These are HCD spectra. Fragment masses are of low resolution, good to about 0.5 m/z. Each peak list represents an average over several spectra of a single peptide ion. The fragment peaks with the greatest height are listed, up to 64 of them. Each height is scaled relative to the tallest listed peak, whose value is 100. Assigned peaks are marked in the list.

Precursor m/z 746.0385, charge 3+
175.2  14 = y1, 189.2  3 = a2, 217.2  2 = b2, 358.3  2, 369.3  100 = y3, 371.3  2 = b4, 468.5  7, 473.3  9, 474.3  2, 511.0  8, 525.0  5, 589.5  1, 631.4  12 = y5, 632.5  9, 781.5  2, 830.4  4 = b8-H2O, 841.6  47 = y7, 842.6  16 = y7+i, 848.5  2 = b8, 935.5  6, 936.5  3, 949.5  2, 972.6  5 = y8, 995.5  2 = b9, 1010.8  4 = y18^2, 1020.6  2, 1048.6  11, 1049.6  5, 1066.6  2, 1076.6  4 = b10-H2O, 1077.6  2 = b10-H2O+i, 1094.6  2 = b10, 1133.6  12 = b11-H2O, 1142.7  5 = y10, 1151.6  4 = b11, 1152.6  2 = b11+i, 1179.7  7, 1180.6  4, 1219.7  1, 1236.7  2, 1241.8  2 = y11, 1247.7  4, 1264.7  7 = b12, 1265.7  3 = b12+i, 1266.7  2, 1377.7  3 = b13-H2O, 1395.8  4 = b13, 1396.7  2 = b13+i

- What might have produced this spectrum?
  ESPGGPWHFVGLMPLFDPPR
Assignment confidence: 0.99
Runners-up: none

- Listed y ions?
  y1, y3, y5, y7, y8, y10, y11 and y18.